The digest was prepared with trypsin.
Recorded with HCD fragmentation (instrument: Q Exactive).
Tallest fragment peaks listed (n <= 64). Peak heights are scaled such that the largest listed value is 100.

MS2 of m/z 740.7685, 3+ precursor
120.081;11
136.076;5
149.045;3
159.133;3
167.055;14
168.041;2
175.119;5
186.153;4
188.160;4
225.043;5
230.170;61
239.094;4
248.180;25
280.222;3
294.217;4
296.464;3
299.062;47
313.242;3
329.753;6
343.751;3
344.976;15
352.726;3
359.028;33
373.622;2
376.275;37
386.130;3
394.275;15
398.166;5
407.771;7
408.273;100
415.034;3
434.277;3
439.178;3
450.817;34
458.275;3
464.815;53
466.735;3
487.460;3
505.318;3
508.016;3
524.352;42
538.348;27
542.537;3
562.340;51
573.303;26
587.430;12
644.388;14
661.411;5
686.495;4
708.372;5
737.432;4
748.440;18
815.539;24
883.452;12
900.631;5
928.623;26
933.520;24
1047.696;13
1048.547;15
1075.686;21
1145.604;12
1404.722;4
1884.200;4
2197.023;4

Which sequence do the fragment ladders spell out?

A precursor at m/z 740.7685 with charge 3+ means a neutral mass of 2219.284 Da.

Series: y; read from: C-terminus; start: water plus a proton (19.018):
y1 376.275: +357.257 = K(+229.16)
y2 505.318: +129.043 = E
y3 562.340: +57.022 = G
y4 661.411: +99.071 = V
y5 748.440: +87.029 = S
y7 933.520: +185.080 = possibly A + N, or G + Q (order not shown)
y8 1048.547: +115.027 = perhaps D
y9 1145.604: +97.057 = P
Whole peptide (MH+) minus the last y ion: 1074.69 = an unresolved gap

In the b series, reading runs from the N-terminus and begins at a proton (1.007):
b1 587.430: +586.423 = K(+229.16) with the terminal +229.16
b2 686.495: +99.065 = V
b3 815.539: +129.044 = E
b4 928.623: +113.084 = L/I
b5 1075.686: +147.063 = F

Reading, N- to C-terminus: [TMT6plex]-K[TMT6plex]VELFP<115.027><185.080>SVGEK[TMT6plex] (unresolved stretches are given as masses). Any L could be I.

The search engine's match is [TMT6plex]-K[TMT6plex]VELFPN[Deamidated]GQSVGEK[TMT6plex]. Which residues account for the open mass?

- N[Deamidated]: calculated 115.027, observed 115.027
- GQ: calculated 185.080, observed 185.080
Total: 2219.277 Da calculated, 2219.284 Da from the precursor.

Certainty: 0.99
Peak assignments: b3(2+) = 408.273, cleaved tag = 230.170, b4(2+) = 464.815, y3 = 562.340, y1 = 376.275, b5(2+) = 538.348, b4 = 928.623, y9(2+) = 573.303, y7 = 933.520, b3 = 815.539, b5 = 1075.686, y5 = 748.440, y8 = 1048.547, b7(2+) = 644.388, a5 = 1047.696, b1 = 587.430, y9 = 1145.604, immonium F = 120.081, int. PN[Deamidated]GQ = 398.166, y4 = 661.411, a4 = 900.631, b1(2+) = 294.217, b2 = 686.495, b2(2+) = 343.751, y2 = 505.318